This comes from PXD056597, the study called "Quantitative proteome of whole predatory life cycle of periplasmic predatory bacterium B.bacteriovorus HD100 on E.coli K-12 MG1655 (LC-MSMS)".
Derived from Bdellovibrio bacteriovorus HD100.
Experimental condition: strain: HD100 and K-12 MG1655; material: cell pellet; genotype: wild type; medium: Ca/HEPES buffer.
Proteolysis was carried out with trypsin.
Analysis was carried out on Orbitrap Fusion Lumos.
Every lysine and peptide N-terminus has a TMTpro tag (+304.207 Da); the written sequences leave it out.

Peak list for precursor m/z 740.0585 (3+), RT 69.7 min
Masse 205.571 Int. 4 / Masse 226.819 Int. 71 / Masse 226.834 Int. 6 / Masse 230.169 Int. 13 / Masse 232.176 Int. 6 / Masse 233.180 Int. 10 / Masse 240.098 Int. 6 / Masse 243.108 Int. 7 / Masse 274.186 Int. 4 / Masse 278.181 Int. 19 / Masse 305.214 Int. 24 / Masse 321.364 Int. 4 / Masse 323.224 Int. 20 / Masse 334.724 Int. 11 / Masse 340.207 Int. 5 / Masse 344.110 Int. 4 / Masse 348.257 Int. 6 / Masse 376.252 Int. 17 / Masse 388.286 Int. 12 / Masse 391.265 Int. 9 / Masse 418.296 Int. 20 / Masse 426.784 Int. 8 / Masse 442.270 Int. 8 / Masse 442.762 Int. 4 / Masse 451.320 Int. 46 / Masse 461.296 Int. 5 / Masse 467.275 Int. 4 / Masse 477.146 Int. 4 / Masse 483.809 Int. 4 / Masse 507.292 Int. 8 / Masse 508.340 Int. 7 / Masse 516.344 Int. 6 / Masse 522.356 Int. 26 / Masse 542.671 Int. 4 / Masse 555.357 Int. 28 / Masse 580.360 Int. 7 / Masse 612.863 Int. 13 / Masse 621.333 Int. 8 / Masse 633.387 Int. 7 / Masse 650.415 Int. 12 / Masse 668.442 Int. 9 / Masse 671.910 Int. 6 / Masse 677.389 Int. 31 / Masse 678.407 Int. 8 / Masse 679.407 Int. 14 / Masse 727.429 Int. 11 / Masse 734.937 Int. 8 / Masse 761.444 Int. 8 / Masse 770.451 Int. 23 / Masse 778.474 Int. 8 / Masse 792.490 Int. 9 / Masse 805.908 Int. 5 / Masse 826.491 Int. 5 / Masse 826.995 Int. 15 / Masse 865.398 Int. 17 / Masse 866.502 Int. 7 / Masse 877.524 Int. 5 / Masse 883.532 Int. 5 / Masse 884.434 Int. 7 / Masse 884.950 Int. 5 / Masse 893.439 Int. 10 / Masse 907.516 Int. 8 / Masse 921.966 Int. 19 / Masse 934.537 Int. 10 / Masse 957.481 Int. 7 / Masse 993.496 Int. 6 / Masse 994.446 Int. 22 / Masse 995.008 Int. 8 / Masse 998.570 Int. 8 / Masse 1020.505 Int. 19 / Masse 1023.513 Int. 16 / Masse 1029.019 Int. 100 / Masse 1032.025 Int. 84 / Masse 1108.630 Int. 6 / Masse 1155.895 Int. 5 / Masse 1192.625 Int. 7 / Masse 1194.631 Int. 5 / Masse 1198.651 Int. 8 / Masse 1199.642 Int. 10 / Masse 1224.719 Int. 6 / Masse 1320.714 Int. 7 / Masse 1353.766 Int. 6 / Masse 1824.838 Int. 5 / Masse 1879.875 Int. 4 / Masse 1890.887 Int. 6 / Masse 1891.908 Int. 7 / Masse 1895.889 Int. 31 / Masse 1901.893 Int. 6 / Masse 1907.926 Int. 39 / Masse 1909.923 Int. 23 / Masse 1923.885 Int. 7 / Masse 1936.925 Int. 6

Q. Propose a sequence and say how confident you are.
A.
1) AMNEDEVIERFEK | 99%

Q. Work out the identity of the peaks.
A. 305.214 intact tag, 348.257 a1, 376.252 b1, 442.270 y4^2+, 451.320 y1, 507.292 b2, 580.360 y2, 612.863 y7^2+, 621.333 b3, 677.389 y8^2+, 727.429 y3, 865.398 b5, 866.502 y4-NH3, 883.532 y4, 884.434 b12^2+, 921.966 y12^2+, 994.446 b6, 1108.630 y6-NH3, 1224.719 y7, 1353.766 y8

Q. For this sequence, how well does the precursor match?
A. Error in ppm: -2.7 (calculated m/z 740.0605).

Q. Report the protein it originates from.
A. DUF4375 domain-containing protein (Bd1651, Q6MMH9), residues 78 to 90.